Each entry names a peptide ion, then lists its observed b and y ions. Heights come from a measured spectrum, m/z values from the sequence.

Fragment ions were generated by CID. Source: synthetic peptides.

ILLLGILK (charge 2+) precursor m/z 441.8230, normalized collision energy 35
m/z:227.175, y:310, annotation:b2
m/z:340.259, y:80, annotation:b3
m/z:430.302, y:90, annotation:y4
m/z:453.344, y:20, annotation:b4
m/z:543.386, y:140, annotation:y5
m/z:623.449, y:10, annotation:b6
m/z:656.471, y:1000, annotation:y6
m/z:736.533, y:10, annotation:b7
m/z:769.555, y:80, annotation:y7

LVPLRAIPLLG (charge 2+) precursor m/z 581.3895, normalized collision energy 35
m/z:189.123, y:20, annotation:y2
m/z:213.160, y:30, annotation:b2
m/z:399.260, y:480, annotation:y4
m/z:430.789, y:20, annotation:b8++
m/z:475.313, y:1000, annotation:y9++
m/z:487.331, y:100, annotation:b9++
m/z:512.344, y:20, annotation:y5
m/z:524.847, y:10, annotation:y10++
m/z:543.874, y:380, annotation:b10++
m/z:650.435, y:10, annotation:b6
m/z:763.519, y:610, annotation:b7
m/z:949.619, y:210, annotation:y9
m/z:973.656, y:70, annotation:b9

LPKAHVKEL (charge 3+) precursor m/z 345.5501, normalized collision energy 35
m/z:274.171, y:20, annotation:b5++
m/z:387.753, y:20, annotation:b7++
m/z:389.239, y:10, annotation:y3
m/z:412.753, y:70, annotation:y7++
m/z:452.274, y:30, annotation:b8++
m/z:461.279, y:1000, annotation:y8++
m/z:488.308, y:20, annotation:y4

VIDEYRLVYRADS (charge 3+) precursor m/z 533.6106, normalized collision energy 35
m/z:213.160, y:30, annotation:b2
m/z:494.777, y:10, annotation:b8++
m/z:571.801, y:30, annotation:y9++
m/z:611.278, y:30, annotation:y5
m/z:636.323, y:20, annotation:y10++
m/z:693.836, y:1000, annotation:y11++
m/z:750.378, y:70, annotation:y12++

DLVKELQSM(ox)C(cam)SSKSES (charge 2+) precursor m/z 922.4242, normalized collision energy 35
m/z:322.124, y:10, annotation:y3
m/z:328.187, y:70, annotation:b3
m/z:450.219, y:90, annotation:y4
m/z:456.282, y:30, annotation:b4
m/z:457.253, y:20, annotation:b8++
m/z:466.178, y:10, annotation:y8++
m/z:509.694, y:20, annotation:y9++
m/z:537.251, y:90, annotation:y5
m/z:573.724, y:10, annotation:y10++
m/z:585.324, y:180, annotation:b5
m/z:610.786, y:40, annotation:b10++
m/z:624.284, y:110, annotation:y6
m/z:630.266, y:20, annotation:y11++
m/z:654.302, y:20, annotation:b11++
m/z:694.787, y:20, annotation:y12++
m/z:697.818, y:160, annotation:b12++
m/z:698.408, y:310, annotation:b6
m/z:758.835, y:250, annotation:y13++
m/z:761.866, y:100, annotation:b13++
m/z:784.314, y:250, annotation:y7
m/z:805.382, y:320, annotation:b14++
m/z:808.369, y:350, annotation:y14++
m/z:826.467, y:440, annotation:b7
m/z:864.911, y:530, annotation:y15++
m/z:869.903, y:1000, annotation:b15++
m/z:913.499, y:490, annotation:b8
m/z:931.350, y:60, annotation:y8
m/z:1018.382, y:460, annotation:y9
m/z:1060.534, y:90, annotation:b9
m/z:1146.440, y:210, annotation:y10
m/z:1220.565, y:90, annotation:b10
m/z:1259.524, y:240, annotation:y11
m/z:1307.597, y:120, annotation:b11
m/z:1388.567, y:240, annotation:y12
m/z:1394.629, y:110, annotation:b12
m/z:1516.662, y:80, annotation:y13
m/z:1522.724, y:40, annotation:b13

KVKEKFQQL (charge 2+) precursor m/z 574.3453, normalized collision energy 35
m/z:228.171, y:88, annotation:b2
m/z:243.158, y:140, annotation:b4++
m/z:260.160, y:123, annotation:y2
m/z:356.266, y:70, annotation:b3
m/z:388.219, y:35, annotation:y3
m/z:444.769, y:123, annotation:b7++
m/z:460.764, y:246, annotation:y7++
m/z:485.308, y:70, annotation:b4
m/z:508.798, y:1000, annotation:b8++
m/z:510.298, y:404, annotation:y8++
m/z:535.287, y:123, annotation:y4
m/z:613.403, y:175, annotation:b5
m/z:663.382, y:88, annotation:y5
m/z:760.472, y:158, annotation:b6
m/z:792.425, y:263, annotation:y6
m/z:888.530, y:263, annotation:b7
m/z:920.520, y:404, annotation:y7
m/z:1019.588, y:316, annotation:y8

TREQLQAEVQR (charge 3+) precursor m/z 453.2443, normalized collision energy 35
m/z:175.119, y:60, annotation:y1
m/z:201.627, y:50, annotation:y3++
m/z:258.156, y:60, annotation:b2
m/z:266.148, y:30, annotation:y4++
m/z:301.666, y:270, annotation:y5++
m/z:303.178, y:140, annotation:y2
m/z:314.674, y:250, annotation:b5++
m/z:365.696, y:240, annotation:y6++
m/z:378.704, y:1000, annotation:b6++
m/z:387.199, y:60, annotation:b3
m/z:402.246, y:290, annotation:y3
m/z:414.222, y:510, annotation:b7++
m/z:422.238, y:100, annotation:y7++
m/z:478.743, y:420, annotation:b8++
m/z:486.267, y:30, annotation:y8++
m/z:515.257, y:130, annotation:b4
m/z:528.278, y:130, annotation:b9++
m/z:531.289, y:340, annotation:y4
m/z:550.788, y:50, annotation:y9++
m/z:592.307, y:30, annotation:b10++
m/z:602.326, y:800, annotation:y5
m/z:628.341, y:200, annotation:b5
m/z:730.384, y:130, annotation:y6
m/z:756.400, y:110, annotation:b6
m/z:827.437, y:30, annotation:b7

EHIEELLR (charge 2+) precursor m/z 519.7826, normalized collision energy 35
m/z:175.119, y:100, annotation:y1
m/z:267.109, y:280, annotation:b2
m/z:288.203, y:130, annotation:y2
m/z:380.193, y:270, annotation:b3
m/z:401.287, y:200, annotation:y3
m/z:455.261, y:200, annotation:y7++
m/z:509.235, y:30, annotation:b4
m/z:530.330, y:230, annotation:y4
m/z:638.278, y:30, annotation:b5
m/z:659.372, y:830, annotation:y5
m/z:751.362, y:30, annotation:b6
m/z:772.456, y:1000, annotation:y6
m/z:864.446, y:50, annotation:b7

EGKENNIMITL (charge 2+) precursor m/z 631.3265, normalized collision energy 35
m/z:233.150, y:194, annotation:y2
m/z:336.651, y:81, annotation:b6++
m/z:346.234, y:48, annotation:y3
m/z:393.193, y:48, annotation:b7++
m/z:444.209, y:65, annotation:b4
m/z:458.713, y:32, annotation:b8++
m/z:477.274, y:65, annotation:y4
m/z:515.255, y:48, annotation:b9++
m/z:538.294, y:129, annotation:y9++
m/z:558.252, y:32, annotation:b5
m/z:565.779, y:1000, annotation:b10++
m/z:566.805, y:306, annotation:y10++
m/z:590.358, y:81, annotation:y5
m/z:672.295, y:16, annotation:b6
m/z:785.379, y:48, annotation:b7
m/z:916.419, y:65, annotation:b8
m/z:947.487, y:48, annotation:y8
m/z:1029.503, y:210, annotation:b9
m/z:1130.551, y:48, annotation:b10

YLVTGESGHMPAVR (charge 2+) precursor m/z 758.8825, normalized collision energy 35
m/z:274.187, y:20, annotation:y2
m/z:277.155, y:160, annotation:b2
m/z:345.224, y:20, annotation:y3
m/z:376.223, y:60, annotation:b3
m/z:427.719, y:50, annotation:y8++
m/z:442.277, y:1000, annotation:y4
m/z:472.727, y:30, annotation:b9++
m/z:477.271, y:60, annotation:b4
m/z:492.240, y:10, annotation:y9++
m/z:520.751, y:130, annotation:y10++
m/z:534.292, y:20, annotation:b5
m/z:571.275, y:790, annotation:y11++
m/z:573.318, y:490, annotation:y5
m/z:586.774, y:10, annotation:b11++
m/z:620.809, y:960, annotation:y12++
m/z:622.292, y:30, annotation:b12++
m/z:663.335, y:60, annotation:b6
m/z:671.827, y:30, annotation:b13++
m/z:677.351, y:150, annotation:y13++
m/z:710.377, y:280, annotation:y6
m/z:750.367, y:140, annotation:b7
m/z:767.398, y:350, annotation:y7
m/z:807.388, y:40, annotation:b8
m/z:854.430, y:630, annotation:y8
m/z:944.447, y:350, annotation:b9
m/z:983.473, y:230, annotation:y9
m/z:1040.494, y:600, annotation:y10
m/z:1075.488, y:860, annotation:b10
m/z:1141.542, y:740, annotation:y11
m/z:1172.541, y:20, annotation:b11
m/z:1240.610, y:260, annotation:y12
m/z:1243.578, y:40, annotation:b12
m/z:1342.646, y:170, annotation:b13

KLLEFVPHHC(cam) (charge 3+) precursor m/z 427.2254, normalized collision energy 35
m/z:179.048, y:80, annotation:y1
m/z:242.660, y:10, annotation:b4++
m/z:275.613, y:620, annotation:y4++
m/z:316.107, y:70, annotation:y2
m/z:325.147, y:20, annotation:y5++
m/z:355.270, y:10, annotation:b3
m/z:365.729, y:40, annotation:b6++
m/z:398.682, y:90, annotation:y6++
m/z:453.166, y:60, annotation:y3
m/z:463.203, y:40, annotation:y7++
m/z:484.313, y:70, annotation:b4
m/z:519.745, y:130, annotation:y8++
m/z:550.219, y:1000, annotation:y4
m/z:551.314, y:340, annotation:b9++
m/z:576.287, y:330, annotation:y9++
m/z:631.381, y:600, annotation:b5
m/z:649.287, y:20, annotation:y5
m/z:730.450, y:190, annotation:b6
m/z:796.356, y:20, annotation:y6
m/z:925.398, y:10, annotation:y7

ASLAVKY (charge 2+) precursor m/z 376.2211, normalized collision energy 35
m/z:159.076, y:308, annotation:b2
m/z:182.081, y:795, annotation:y1
m/z:272.160, y:154, annotation:b3
m/z:285.684, y:51, annotation:b6++
m/z:297.186, y:564, annotation:y5++
m/z:310.176, y:205, annotation:y2
m/z:340.703, y:77, annotation:y6++
m/z:343.198, y:333, annotation:b4
m/z:409.245, y:590, annotation:y3
m/z:442.266, y:461, annotation:b5
m/z:480.282, y:1000, annotation:y4
m/z:570.361, y:487, annotation:b6
m/z:593.366, y:1000, annotation:y5
m/z:680.398, y:77, annotation:y6

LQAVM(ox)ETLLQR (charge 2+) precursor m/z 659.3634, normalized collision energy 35
m/z:242.150, y:270, annotation:b2
m/z:303.178, y:150, annotation:y2
m/z:313.187, y:220, annotation:b3
m/z:412.255, y:150, annotation:b4
m/z:416.262, y:330, annotation:y3
m/z:453.739, y:50, annotation:y7++
m/z:503.273, y:30, annotation:y8++
m/z:529.346, y:220, annotation:y4
m/z:538.792, y:110, annotation:y9++
m/z:559.291, y:110, annotation:b5
m/z:602.821, y:190, annotation:y10++
m/z:630.393, y:490, annotation:y5
m/z:688.333, y:70, annotation:b6
m/z:759.436, y:220, annotation:y6
m/z:789.381, y:90, annotation:b7
m/z:902.465, y:120, annotation:b8
m/z:906.471, y:590, annotation:y7
m/z:1005.540, y:320, annotation:y8
m/z:1015.549, y:110, annotation:b9
m/z:1076.577, y:1000, annotation:y9
m/z:1143.608, y:130, annotation:b10

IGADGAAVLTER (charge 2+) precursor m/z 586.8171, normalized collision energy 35
m/z:171.113, y:20, annotation:b2
m/z:242.150, y:60, annotation:b3
m/z:344.703, y:20, annotation:y6++
m/z:357.177, y:260, annotation:b4
m/z:405.209, y:260, annotation:y3
m/z:414.198, y:50, annotation:b5
m/z:466.246, y:10, annotation:y9++
m/z:485.235, y:150, annotation:b6
m/z:501.764, y:80, annotation:y10++
m/z:518.293, y:1000, annotation:y4
m/z:530.275, y:30, annotation:y11++
m/z:556.273, y:200, annotation:b7
m/z:617.362, y:550, annotation:y5
m/z:655.341, y:310, annotation:b8
m/z:688.399, y:720, annotation:y6
m/z:759.436, y:160, annotation:y7
m/z:768.425, y:140, annotation:b9
m/z:816.457, y:530, annotation:y8
m/z:869.473, y:10, annotation:b10
m/z:931.484, y:210, annotation:y9
m/z:1002.521, y:90, annotation:y10
m/z:1059.543, y:130, annotation:y11